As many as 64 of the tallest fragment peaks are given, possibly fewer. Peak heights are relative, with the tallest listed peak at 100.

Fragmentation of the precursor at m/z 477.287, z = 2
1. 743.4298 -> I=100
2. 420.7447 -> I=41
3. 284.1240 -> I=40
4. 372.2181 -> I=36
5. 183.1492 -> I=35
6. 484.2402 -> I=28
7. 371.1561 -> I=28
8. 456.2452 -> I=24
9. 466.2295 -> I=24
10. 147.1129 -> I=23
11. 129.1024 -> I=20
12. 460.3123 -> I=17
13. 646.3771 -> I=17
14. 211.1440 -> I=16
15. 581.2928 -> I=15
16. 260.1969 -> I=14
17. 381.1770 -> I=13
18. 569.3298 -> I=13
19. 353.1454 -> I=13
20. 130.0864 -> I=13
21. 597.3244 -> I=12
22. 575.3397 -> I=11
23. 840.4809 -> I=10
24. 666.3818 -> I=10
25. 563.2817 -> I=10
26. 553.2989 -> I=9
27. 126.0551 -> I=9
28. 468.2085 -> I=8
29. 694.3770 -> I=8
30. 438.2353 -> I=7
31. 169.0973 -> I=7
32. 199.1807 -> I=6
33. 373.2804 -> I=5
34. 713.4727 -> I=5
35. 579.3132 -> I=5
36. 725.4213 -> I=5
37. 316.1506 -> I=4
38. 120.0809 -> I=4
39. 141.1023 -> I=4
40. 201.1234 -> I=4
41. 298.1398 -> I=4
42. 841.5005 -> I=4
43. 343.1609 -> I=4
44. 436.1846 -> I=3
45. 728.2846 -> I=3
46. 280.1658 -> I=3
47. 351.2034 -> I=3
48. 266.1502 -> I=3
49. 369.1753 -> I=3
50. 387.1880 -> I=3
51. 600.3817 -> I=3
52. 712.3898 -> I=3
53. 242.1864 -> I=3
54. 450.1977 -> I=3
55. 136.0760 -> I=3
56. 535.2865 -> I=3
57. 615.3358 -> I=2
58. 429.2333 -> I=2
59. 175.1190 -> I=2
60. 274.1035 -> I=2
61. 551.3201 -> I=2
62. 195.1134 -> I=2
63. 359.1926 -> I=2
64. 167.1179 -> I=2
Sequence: IPPADSLLK
Posterior probability: 99%
Mods: none
Chemical formula: C44H76N10O13
Calculated monoisotopic mass: 952.5593 Da
Bond coverage: 8 of 8
Order not fixed by the main ion series: none
Assignments:
743.4298: y(7)
420.7447: y(8)(2+)
284.1240: int(PAD)
372.2181: y(7)(2+)
183.1492: a(2)
484.2402: int(PADSL)
371.1561: int(PADS)
147.1129: y(1)
129.1024: y(1)-H2O
460.3123: y(4)
646.3771: y(6)
211.1440: b(2)
581.2928: b(6)
260.1969: y(2)
381.1770: int(PPAD)
130.0864: y(1)-NH3
597.3244: int(PADSLL)
575.3397: y(5)
840.4809: y(8)
666.3818: a(7)
563.2817: b(6)-H2O
553.2989: a(6)
468.2085: int(PPADS)
694.3770: b(7)
169.0973: int(PA)
373.2804: y(3)
725.4213: y(7)-H2O
316.1506: int(DSL)
141.1023: int(PA-CO)
201.1234: int(SL)
298.1398: int(DSL-H2O)
266.1502: int(PPA)
387.1880: int(ADSL)
242.1864: y(2)-H2O
429.2333: int(DSLL)
274.1035: int(ADS)
195.1134: int(PP)
167.1179: int(PP-CO)

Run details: Conditions of this sample: run type: standard. The experiment used HCD for fragmentation. No biological sample was used; the peptides were synthesised.